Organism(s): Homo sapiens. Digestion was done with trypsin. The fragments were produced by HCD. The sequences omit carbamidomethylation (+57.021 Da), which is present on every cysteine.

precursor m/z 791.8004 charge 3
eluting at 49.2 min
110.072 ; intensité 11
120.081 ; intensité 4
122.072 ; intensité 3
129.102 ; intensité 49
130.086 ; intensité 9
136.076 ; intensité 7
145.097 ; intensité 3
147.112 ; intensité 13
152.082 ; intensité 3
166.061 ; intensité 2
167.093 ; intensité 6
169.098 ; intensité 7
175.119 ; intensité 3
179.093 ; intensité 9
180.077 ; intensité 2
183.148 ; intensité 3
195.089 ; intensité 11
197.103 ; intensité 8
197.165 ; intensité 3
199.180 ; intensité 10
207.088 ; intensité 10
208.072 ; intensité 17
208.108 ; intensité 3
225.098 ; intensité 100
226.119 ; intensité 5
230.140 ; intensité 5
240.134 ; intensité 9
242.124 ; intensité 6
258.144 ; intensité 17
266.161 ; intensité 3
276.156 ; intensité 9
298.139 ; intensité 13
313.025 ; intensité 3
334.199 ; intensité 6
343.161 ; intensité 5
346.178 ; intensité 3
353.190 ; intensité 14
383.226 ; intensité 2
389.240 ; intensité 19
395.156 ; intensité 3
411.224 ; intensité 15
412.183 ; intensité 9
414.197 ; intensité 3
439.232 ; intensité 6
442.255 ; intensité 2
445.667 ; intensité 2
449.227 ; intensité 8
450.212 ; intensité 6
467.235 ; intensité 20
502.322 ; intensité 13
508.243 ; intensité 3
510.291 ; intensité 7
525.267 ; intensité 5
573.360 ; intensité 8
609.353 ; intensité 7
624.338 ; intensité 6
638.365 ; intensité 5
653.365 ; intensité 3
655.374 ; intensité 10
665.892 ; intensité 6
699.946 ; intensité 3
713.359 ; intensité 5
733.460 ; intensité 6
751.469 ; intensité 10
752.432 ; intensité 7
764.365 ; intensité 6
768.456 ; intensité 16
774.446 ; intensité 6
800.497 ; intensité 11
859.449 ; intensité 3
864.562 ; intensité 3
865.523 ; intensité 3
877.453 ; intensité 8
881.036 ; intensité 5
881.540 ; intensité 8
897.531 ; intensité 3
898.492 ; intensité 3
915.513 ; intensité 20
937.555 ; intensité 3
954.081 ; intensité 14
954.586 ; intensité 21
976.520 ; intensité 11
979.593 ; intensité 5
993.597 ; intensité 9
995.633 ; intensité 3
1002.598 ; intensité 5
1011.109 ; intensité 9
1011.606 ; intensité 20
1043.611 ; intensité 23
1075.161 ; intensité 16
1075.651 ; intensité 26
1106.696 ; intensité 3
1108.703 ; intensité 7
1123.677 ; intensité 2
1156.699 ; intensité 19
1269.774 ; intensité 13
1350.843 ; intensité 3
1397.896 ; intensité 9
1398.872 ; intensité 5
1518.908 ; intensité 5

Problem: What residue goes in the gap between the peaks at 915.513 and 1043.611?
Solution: The spacing comes out at 128.098. That corresponds to lysine (K), residue mass 128.095.

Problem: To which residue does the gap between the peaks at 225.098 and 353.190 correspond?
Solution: Observed difference: 128.092. Matching residue: lysine (K). Residue mass: 128.095.

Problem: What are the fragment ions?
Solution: 147.11 -> y1 +K | 276.16 -> y2 +E | 389.24 -> y3 +L | 502.32 -> y4 +I | 573.36 -> y5 +A | 800.50 -> y7 +NL | 915.51 -> y8 +D | 1043.61 -> y9 +K | 1156.70 -> y10 +L | 1269.77 -> y11 +I | 954.08 -> y17²⁺ | 1011.11 -> y18²⁺ +N | 1075.16 -> y19²⁺ +K | 225.10 -> b2 +SH | 353.19 -> b3 +K | 467.24 -> b4 +N | 764.37 -> b7 +PAE | 877.45 -> b8 +I | 439.23 -> b8²⁺ | 976.52 -> b9 +V | 609.35 -> b11²⁺ +KI | 665.89 -> b12²⁺ +L | 129.10 -> y1-H2O | 130.09 -> y1-NH3 | 258.14 -> y2-H2O | 898.49 -> y8-NH3 | 1002.60 -> y18-NH3²⁺ | 207.09 -> b2-H2O | 449.23 -> b4-H2O | 450.21 -> b4-NH3 | 859.45 -> b8-H2O | 197.10 -> a2 | 169.10 -> internal PA | 266.16 -> internal HK | 298.14 -> internal PAE | 343.16 -> internal DNL | 411.22 -> internal PAEI | 412.18 -> internal NPAE | 414.20 -> internal DNLA | 510.29 -> internal PAEIV | 110.07 -> H immonium | 954.59 -> y17²⁺ isotope | 1011.61 -> y18²⁺ isotope

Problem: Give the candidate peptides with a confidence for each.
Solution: SHKNPAEIVKILKDNLAILEK [99%]

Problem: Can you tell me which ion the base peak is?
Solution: Ion: b2. m/z: 225.098. Corresponds to the first 2 residues (SH), charge 1+.